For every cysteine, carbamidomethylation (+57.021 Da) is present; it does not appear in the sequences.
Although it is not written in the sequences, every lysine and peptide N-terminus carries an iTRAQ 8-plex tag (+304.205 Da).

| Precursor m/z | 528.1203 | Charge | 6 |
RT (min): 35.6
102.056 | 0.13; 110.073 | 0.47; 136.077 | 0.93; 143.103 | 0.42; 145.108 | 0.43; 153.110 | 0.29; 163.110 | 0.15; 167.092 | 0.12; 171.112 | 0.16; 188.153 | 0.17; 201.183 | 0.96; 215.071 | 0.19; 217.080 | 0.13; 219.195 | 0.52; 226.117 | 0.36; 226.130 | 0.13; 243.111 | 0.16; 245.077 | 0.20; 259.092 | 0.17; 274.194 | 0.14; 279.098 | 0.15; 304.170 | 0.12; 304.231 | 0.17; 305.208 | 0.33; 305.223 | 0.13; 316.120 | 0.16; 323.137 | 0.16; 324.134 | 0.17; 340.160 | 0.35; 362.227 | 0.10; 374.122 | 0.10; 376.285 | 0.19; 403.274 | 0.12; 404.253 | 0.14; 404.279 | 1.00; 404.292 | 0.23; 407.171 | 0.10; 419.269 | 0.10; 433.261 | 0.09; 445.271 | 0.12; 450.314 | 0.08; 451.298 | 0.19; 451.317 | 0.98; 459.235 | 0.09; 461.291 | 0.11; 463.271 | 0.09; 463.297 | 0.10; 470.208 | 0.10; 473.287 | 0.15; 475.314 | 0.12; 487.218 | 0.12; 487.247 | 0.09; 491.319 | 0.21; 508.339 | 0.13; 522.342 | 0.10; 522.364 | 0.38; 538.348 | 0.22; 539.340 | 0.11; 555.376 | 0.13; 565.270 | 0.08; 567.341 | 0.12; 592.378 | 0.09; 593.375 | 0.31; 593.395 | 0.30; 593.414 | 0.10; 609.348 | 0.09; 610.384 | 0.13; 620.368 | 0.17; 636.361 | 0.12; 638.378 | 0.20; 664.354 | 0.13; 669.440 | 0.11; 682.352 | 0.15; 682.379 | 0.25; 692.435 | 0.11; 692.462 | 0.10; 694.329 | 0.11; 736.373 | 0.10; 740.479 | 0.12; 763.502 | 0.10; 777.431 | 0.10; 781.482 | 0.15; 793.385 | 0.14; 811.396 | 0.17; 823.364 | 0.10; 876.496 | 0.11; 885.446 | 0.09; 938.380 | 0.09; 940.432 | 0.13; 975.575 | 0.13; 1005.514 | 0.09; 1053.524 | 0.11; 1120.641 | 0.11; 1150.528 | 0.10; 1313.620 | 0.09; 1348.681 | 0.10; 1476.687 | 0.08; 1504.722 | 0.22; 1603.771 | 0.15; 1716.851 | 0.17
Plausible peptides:
#1 VYDEELQEGHVLVVPQNFAVAAK	confident
Modifications: only the fixed ones; Monoisotopic mass: 3162.7175 Da; Precursor error: -12.4 ppm; Matched intensity: 34%; Precursor neutral mass: 3162.678 Da
Peak annotations:
  404.279 b(1)
  451.317 y(1)
  136.077 immonium Y
  110.073 immonium H
  522.364 y(2)
  340.160 internal PQN
  593.395 y(3)
  682.379 b(3)
  1504.722 b(10)
  376.285 a(1)
  1716.851 b(12)
  1603.771 b(11)
  793.385 b(11)-H2O++
  664.354 b(3)-H2O
  102.056 immonium E
  567.341 b(2)
  539.340 a(2)
  1053.524 b(6)
  374.122 internal DEE
  763.502 y(5)
  692.462 y(4)
  1348.681 b(22)-NH3++

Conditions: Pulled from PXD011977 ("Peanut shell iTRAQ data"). This sample is of Arachis hypogaea origin. Sample conditions: run type: fraction series; material: shell; extract: high-pH reversed-phase peptide fraction; itraq channels: mixed treatment conditions. Digestion was done with trypsin. The mass spectrometer was TripleTOF 5600.